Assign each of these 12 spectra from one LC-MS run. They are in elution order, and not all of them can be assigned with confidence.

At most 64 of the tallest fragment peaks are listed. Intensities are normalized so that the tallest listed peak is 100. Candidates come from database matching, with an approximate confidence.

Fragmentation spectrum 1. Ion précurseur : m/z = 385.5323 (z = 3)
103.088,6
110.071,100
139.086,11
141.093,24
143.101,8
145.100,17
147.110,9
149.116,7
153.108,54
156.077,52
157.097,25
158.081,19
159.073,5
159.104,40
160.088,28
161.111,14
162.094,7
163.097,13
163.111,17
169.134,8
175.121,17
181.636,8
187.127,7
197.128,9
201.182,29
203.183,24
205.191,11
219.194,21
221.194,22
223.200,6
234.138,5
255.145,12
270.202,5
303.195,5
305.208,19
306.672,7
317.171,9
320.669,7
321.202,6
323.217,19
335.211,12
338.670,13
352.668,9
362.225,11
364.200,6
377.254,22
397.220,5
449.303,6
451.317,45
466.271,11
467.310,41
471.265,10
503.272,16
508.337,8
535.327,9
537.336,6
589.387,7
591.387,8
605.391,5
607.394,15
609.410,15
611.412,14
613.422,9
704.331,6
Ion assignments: no ion series assigned
Call: none found

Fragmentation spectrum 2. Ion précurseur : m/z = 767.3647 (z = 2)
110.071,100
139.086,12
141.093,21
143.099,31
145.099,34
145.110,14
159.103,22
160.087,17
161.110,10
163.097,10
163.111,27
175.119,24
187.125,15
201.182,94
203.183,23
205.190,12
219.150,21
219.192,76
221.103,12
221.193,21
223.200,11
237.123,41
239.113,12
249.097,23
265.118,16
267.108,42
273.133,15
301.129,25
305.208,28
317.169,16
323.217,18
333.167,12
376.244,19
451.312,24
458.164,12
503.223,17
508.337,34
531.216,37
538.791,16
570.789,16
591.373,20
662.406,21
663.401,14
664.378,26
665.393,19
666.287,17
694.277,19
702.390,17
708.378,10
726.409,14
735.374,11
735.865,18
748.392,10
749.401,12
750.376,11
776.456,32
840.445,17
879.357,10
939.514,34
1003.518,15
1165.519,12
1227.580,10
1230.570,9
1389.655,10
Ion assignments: 451.312 -> y1 +K(itraq8), 508.337 -> y2 +G, 726.409 -> y4 +AM(ox), 840.445 -> y5 +N, 1003.518 -> y6 +Y, 570.789 -> y7(2+) +H, 265.118 -> b2 +TY, 531.216 -> b4 +EH, 694.277 -> b5 +Y, 879.357 -> b7 +NA, 591.373 -> y3-CH4SO, 662.406 -> y4-CH4SO, 776.456 -> y5-CH4SO, 939.514 -> y6-CH4SO, 538.791 -> y7-CH4SO(2+), 237.123 -> a2, 503.223 -> a4, 666.287 -> a5, 110.071 -> H immonium
Call: TYEHYNAM(ox)GK(itraq8)
Confidence in the match: 0.99
Not ruled out: none close
Mods: oxidation on M8 and an iTRAQ 8-plex tag on K10 | Calculated monoisotopic mass: 1532.7236 Da | Species: Penaeus vannamei | Order not fixed by the main ion series: T1-Y2

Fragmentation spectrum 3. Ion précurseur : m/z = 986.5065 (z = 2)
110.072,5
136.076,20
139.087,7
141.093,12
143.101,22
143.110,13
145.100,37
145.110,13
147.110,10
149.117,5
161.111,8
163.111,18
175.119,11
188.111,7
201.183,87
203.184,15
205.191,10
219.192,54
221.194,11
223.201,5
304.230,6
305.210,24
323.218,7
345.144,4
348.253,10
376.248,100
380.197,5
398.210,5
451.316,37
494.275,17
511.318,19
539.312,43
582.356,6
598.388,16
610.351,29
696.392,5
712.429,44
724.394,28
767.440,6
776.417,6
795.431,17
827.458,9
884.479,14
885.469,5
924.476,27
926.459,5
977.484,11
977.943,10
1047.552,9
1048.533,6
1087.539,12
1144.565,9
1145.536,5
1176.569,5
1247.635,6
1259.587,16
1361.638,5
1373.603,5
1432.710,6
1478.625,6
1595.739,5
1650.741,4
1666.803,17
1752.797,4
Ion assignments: 451.316 -> y1 +K(itraq8), 598.388 -> y2 +F, 712.429 -> y3 +N, 827.458 -> y4 +N(deam), 884.479 -> y5 +G, 1047.552 -> y6 +Y, 1176.569 -> y7 +E, 1247.635 -> y8 +A, 1361.638 -> y9 +N, 1432.710 -> y10 +A, 1595.739 -> y11 +Y, 376.248 -> b1 +(itraq8)-A, 539.312 -> b2 +Y, 610.351 -> b3 +A, 724.394 -> b4 +N, 795.431 -> b5 +A, 924.476 -> b6 +E, 1087.539 -> b7 +Y, 1144.565 -> b8 +G, 1259.587 -> b9 +N(deam), 1373.603 -> b10 +N, 348.253 -> a1, 511.318 -> a2, 582.356 -> a3, 767.440 -> a5, 977.484 -> p-NH3(2+), 136.076 -> Y immonium
Call: (itraq8)-AYANAEYGN(deam)NFK(itraq8) at M+1
Confidence in the match: 0.90
Not ruled out: none close
Mods: an iTRAQ 8-plex tag on the N-terminus, deamidation on N9 and an iTRAQ 8-plex tag on K12 | Calculated monoisotopic mass: 1969.9995 Da | Species: Penaeus vannamei | Order not fixed by the main ion series: none

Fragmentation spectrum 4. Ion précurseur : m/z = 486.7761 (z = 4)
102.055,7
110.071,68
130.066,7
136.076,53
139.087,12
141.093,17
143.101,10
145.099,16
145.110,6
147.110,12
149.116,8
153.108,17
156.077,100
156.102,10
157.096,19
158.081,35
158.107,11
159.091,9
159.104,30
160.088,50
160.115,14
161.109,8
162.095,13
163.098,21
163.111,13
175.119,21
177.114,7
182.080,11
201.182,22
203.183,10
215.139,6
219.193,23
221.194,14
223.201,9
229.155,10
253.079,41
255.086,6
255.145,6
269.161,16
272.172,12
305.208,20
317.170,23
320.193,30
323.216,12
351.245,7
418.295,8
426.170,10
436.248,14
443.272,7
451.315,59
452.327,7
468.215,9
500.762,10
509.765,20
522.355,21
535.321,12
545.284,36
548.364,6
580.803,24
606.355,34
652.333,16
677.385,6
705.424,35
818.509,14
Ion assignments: 451.315 -> y1 +K(itraq8), 522.355 -> y2 +A, 509.765 -> b6(2+), 545.284 -> b7(2+) +A, 580.803 -> b8(2+) +A, 500.762 -> b6-H2O(2+), 110.071 -> H immonium, 136.076 -> Y immonium
Call: (itraq8)-FLDHSNAAYVAK(itraq8)
Confidence in the match: 0.55
Not ruled out: anything else (prob. 0.45)

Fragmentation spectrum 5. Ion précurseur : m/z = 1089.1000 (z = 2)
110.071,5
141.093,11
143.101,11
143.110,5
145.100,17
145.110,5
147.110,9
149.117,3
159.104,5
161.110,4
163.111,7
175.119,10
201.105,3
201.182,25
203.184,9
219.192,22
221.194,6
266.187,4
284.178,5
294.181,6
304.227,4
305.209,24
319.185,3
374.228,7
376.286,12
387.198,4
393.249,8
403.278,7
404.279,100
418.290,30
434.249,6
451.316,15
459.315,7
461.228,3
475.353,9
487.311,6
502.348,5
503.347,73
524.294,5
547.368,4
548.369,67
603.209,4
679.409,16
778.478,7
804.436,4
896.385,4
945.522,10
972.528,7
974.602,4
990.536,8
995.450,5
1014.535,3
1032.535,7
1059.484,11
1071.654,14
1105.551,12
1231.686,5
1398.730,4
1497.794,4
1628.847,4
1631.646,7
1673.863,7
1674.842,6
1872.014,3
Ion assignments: 451.316 -> y1 +K(itraq8), 548.369 -> y2 +P, 679.409 -> y3 +M, 778.478 -> y4 +V, 974.602 -> y6 +PV, 1071.654 -> y7 +P, 1231.686 -> y8 +C(cam), 1673.863 -> y12, 404.279 -> b1 +(itraq8)-V, 503.347 -> b2 +V, 945.522 -> b6, 1105.551 -> b7 +C(cam), 1398.730 -> b10 +PPV, 1497.794 -> b11 +V, 1628.847 -> b12 +M, 376.286 -> a1, 475.353 -> a2, 294.181 -> internal PPV, 393.249 -> internal PPVV, 524.294 -> internal PPVVM, 603.209 -> internal PTEDC(cam)
Call: (itraq8)-VVPTEDC(cam)PPVVMPK(itraq8) at M+1
Confidence in the match: 0.99
Not ruled out: none close
Mods: an iTRAQ 8-plex tag on the N-terminus, carbamidomethylation on C7 and an iTRAQ 8-plex tag on K14 | Calculated monoisotopic mass: 2175.1893 Da | Species: Penaeus vannamei | Order not fixed by the main ion series: P3-D6, P9-V10

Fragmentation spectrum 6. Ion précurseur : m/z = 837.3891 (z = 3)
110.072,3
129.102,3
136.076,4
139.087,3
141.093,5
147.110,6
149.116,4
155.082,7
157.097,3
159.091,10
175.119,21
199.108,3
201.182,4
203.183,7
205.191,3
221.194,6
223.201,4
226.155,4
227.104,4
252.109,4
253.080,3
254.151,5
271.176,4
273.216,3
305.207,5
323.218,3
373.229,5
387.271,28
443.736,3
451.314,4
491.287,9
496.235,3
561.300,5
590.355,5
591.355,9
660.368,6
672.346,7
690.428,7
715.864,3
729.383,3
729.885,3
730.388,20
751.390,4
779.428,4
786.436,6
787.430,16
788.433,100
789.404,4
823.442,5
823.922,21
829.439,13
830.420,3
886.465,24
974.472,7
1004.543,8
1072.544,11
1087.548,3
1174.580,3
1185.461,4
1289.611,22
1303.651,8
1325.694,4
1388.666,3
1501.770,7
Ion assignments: 175.119 -> y1 +R, 561.300 -> y5, 660.368 -> y6 +V, 789.404 -> y7 +E, 886.465 -> y8 +P, 443.736 -> y8(2+), 1072.544 -> y9 +W, 1325.694 -> y12 +PGV, 252.109 -> b2 +NH, 1185.461 -> b11, 110.072 -> H immonium, 159.091 -> W immonium
Call: NHNTMGTADQDPGVWPEVGEISR
Confidence in the match: 0.90
Not ruled out: none close
Mods: none | Calculated monoisotopic mass: 2509.1292 Da | Species: Penaeus vannamei | Order not fixed by the main ion series: N1-H2, N3-D11, P12-V14, G19-S22

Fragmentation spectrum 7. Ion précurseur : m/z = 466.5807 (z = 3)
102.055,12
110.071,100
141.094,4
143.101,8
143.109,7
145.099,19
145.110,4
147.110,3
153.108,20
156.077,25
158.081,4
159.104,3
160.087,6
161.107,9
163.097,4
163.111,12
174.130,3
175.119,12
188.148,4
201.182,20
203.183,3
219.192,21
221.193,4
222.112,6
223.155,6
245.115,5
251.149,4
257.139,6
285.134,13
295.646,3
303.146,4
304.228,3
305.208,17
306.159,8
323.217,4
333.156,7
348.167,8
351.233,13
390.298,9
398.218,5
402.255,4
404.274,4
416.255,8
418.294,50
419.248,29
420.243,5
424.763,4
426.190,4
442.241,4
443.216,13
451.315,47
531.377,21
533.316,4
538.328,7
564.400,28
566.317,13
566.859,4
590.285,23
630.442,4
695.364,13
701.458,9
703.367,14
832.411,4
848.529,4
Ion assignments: 175.119 -> y1 +R, 306.159 -> y2 +M, 443.216 -> y3 +H, 222.112 -> y3(2+), 590.285 -> y4 +F, 295.646 -> y4(2+), 703.367 -> y5 +I, 832.411 -> y6 +E, 566.317 -> b2 +(itraq8)-NF, 695.364 -> b3 +E, 426.190 -> y3-NH3, 538.328 -> a2, 398.218 -> internal IFH, 102.055 -> E immonium, 110.071 -> H immonium
Call: (itraq8)-NFEIFHMR
Confidence in the match: 0.99
Not ruled out: none close
Mods: an iTRAQ 8-plex tag on the N-terminus | Calculated monoisotopic mass: 1396.7228 Da | Species: Penaeus vannamei | Order not fixed by the main ion series: N1-F2

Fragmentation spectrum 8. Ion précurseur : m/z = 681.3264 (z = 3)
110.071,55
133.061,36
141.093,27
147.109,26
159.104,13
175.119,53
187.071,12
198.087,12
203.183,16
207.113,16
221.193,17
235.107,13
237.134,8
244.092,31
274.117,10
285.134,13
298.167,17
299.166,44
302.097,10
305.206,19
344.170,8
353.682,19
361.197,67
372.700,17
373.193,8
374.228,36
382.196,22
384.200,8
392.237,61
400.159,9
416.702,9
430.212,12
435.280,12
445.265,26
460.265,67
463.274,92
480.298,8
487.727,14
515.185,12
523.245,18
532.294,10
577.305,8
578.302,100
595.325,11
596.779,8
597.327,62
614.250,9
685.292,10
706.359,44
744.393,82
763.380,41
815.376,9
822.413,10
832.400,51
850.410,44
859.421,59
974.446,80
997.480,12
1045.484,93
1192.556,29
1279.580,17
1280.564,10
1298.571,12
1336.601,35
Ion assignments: no ion series assigned
Call: unknown

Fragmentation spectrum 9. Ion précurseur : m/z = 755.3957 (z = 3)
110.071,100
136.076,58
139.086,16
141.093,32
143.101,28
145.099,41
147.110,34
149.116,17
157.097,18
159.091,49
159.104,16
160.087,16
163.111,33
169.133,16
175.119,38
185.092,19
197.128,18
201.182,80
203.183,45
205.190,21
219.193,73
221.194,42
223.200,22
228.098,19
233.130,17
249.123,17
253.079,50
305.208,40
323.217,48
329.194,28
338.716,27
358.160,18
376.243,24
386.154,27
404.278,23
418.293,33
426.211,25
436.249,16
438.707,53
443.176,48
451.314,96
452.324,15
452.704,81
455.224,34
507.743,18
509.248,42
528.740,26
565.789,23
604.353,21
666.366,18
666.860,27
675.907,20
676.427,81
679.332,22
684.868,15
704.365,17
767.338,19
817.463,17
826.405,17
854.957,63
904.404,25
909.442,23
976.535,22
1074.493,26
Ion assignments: 451.314 -> y1 +K(itraq8), 676.427 -> y3 +PQ, 338.716 -> y3(2+), 976.535 -> y7, 436.249 -> b1 +(itraq8)-M, 679.332 -> b4 +GAD, 826.405 -> b5 +F, 1074.493 -> b7 +TM(ox), 909.442 -> b6-H2O
Call: (itraq8)-MGADFTM(ox)LVGGADPQK(itraq8) at M+2
Confidence in the match: 0.75
Not ruled out: anything else (prob. 0.25)

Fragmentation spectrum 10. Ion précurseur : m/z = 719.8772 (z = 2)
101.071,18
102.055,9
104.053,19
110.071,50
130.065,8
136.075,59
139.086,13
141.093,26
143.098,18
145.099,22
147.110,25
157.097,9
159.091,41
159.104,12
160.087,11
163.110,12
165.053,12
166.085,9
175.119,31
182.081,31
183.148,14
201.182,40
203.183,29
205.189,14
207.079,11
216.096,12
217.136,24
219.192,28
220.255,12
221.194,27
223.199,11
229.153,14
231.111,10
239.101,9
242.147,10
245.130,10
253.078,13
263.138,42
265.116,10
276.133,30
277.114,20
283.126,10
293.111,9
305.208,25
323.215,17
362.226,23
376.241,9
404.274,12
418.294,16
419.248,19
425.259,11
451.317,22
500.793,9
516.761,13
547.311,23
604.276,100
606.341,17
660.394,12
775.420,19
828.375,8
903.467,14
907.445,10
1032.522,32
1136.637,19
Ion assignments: 166.085 -> y1 +F, 547.311 -> b2 +(itraq8)-NQ, 660.394 -> b3 +L, 775.420 -> b4 +D, 1032.522 -> b6 +QE, 276.133 -> y2-H2O, 277.114 -> y2-NH3, 101.071 -> Q immonium, 102.055 -> E immonium, 305.208 -> intact tag
Call: (itraq8)-NQLDQELQF
Confidence in the match: 0.90
Not ruled out: none close
Mods: an iTRAQ 8-plex tag on the N-terminus | Calculated monoisotopic mass: 1437.7407 Da | Species: Penaeus vannamei | Order not fixed by the main ion series: N1-Q2, Q5-E6, L7-Q8

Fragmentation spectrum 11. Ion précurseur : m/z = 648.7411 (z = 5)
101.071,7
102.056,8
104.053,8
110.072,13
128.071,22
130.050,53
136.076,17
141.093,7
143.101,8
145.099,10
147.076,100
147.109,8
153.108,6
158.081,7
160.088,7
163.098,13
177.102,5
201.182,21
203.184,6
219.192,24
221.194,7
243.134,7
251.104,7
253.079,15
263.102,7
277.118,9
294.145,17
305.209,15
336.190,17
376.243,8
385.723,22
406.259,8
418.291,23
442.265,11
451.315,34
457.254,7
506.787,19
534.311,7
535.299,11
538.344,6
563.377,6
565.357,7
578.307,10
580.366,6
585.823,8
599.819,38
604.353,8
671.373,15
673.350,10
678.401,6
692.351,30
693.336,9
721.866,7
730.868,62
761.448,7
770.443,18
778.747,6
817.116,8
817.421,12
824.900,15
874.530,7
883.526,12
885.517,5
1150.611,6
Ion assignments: 451.315 -> y1 +K(itraq8), 580.366 -> y2 +E, 563.377 -> y4(2+) +K(itraq8)L, 678.401 -> y6(2+) +DD, 778.747 -> y13(3+), 406.259 -> b1 +(itraq8)-T, 578.307 -> b3 +GN(deam), 692.351 -> b4 +N, 102.056 -> E immonium, 110.072 -> H immonium, 136.076 -> Y immonium
Call: (itraq8)-TGN(deam)NVDYEIC(cam)HYLDDK(itraq8)LEK(itraq8)
Confidence in the match: 0.75
Not ruled out: anything else (prob. 0.25)

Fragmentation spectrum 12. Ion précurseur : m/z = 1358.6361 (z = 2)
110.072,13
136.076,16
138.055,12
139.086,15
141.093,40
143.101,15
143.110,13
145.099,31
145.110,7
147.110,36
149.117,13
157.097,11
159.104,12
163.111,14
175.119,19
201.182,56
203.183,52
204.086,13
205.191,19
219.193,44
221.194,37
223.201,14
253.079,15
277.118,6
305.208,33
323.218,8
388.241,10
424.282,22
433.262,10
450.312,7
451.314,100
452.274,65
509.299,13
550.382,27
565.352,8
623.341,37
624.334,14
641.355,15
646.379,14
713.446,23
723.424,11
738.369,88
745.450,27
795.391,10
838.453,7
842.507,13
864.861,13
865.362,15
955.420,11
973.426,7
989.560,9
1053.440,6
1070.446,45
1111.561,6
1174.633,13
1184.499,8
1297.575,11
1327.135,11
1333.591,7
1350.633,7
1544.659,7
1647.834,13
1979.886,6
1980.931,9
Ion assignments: 451.314 -> y1 +K(itraq8), 550.382 -> y2 +V, 713.446 -> y3 +Y, 989.560 -> y5 +FE, 1174.633 -> y7 +NA, 1647.834 -> y12, 452.274 -> b1 +(itraq8)-F, 509.299 -> b2 +G, 623.341 -> b3 +N, 738.369 -> b4 +N(deam), 795.391 -> b5 +G, 955.420 -> b6 +C(cam), 424.282 -> a1, 136.076 -> Y immonium
Call: (itraq8)-FGNN(deam)GC(cam)NGGLMDNAFEYVK(itraq8)
Confidence in the match: 0.85
Not ruled out: anything else (prob. 0.15)
Mods: an iTRAQ 8-plex tag on the N-terminus, deamidation on N4, carbamidomethylation on C6 and an iTRAQ 8-plex tag on K19 | Calculated monoisotopic mass: 2715.2882 Da | Species: Penaeus vannamei | Order not fixed by the main ion series: G8-D12, N13-A14, F15-E16

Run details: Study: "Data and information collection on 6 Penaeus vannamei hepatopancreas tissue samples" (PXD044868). Sample species: Penaeus vannamei. Sample conditions: material: hepatopancreas; treatment: white spot syndrome virus infection; time: 12 h post infection. Digested with trypsin. Instrument of acquisition: Q Exactive HF.